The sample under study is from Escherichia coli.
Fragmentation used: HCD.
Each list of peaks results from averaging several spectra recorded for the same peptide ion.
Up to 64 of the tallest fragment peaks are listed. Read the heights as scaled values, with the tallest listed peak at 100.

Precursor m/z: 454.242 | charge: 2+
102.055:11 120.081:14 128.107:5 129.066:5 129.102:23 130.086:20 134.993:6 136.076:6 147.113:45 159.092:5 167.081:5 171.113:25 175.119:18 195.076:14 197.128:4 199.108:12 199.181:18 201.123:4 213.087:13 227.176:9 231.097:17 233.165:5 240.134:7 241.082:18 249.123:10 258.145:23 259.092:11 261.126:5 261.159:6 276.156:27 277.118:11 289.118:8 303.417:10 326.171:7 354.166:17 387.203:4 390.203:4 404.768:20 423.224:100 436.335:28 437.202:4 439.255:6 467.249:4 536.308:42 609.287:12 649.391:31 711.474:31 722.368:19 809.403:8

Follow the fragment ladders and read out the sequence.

The precursor ion at m/z 454.242 carries charge 2+, so its neutral mass is 906.469 Da.

y ions in order from the C-terminus, measured from water plus a proton (19.018):
y1 147.113: +128.095 = K
y2 276.156: +129.043 = E
y3 423.224: +147.068 = F
y4 536.308: +113.084 = L/I
y5 649.391: +113.083 = L/I
What is left from the last y ion to MH+: 258.09 = perhaps E + E

Combined: (258.09 Da)LLFEK. These steps give only the mass of each gap. L = Leu or Ile.

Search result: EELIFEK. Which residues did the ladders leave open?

258.09 = EE (calculated 258.085)
The whole peptide comes to 906.470 Da, against 906.469 measured.

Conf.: 99%
Labelled peaks: a1 = 102.055, immonium F = 120.081, y1-H2O = 129.102, y1-NH3 = 130.086, y1 = 147.113, internal LI-CO = 199.181, internal LI = 227.176, a2 = 231.097, internal IF-CO = 233.165, b2-H2O = 241.082, internal FE-CO = 249.123, y2-H2O = 258.145, b2 = 259.092, internal IF = 261.159, y2 = 276.156, internal FE = 277.118, b3-H2O = 354.166, internal IFE = 390.203, y3 = 423.224, b4-H2O = 467.249, y4 = 536.308, y5 = 649.391